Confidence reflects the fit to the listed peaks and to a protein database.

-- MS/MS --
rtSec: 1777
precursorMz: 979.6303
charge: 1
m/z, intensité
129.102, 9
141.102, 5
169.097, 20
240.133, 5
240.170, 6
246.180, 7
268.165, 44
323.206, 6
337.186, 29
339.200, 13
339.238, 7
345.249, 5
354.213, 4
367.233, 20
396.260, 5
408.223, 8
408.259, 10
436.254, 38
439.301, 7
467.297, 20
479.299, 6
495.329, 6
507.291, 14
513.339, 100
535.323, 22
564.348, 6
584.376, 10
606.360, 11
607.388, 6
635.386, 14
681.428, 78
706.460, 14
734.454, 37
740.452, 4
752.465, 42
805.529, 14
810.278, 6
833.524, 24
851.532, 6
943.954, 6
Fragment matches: y2 +VK (246.180); y3 +V (345.249); y5 +PA (513.339); y6 +A (584.376); y7 +P (681.428); y8 +A (752.465); y9 +V (851.532); b4 (396.260); b5 +A (467.297); b6 +P (564.348); b7 +A (635.386); b8 +V (734.454); b9 +V (833.524); y1-H2O (129.102); a5 (439.301); a7 (607.388); a8 (706.460); a9 (805.529); internal AP-CO (141.102); internal AP (169.097); internal APA (240.133); internal VAP (268.165); internal APAP (337.186); internal VAPA (339.200); internal PAVV (367.233); internal PAPAV (436.254); internal PAPAVV (535.323)
Best hit: KVAPAPAVVK
Certainty: 99%
Not ruled out: none
PTMs: none | Chemical formula: C46H82N12O11 | Matched intensity: 86% | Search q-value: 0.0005 | Protein: Large ribosomal subunit protein eL8 (RPL7A, P62424) | Taxon: Homo sapiens | Precursor neutral mass: 978.623 Da | Residues whose order the peaks leave open: none

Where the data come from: Species of origin: Homo sapiens. The peptides went into the measurement without being digested by a protease. Analysis was carried out on Orbitrap Fusion Lumos.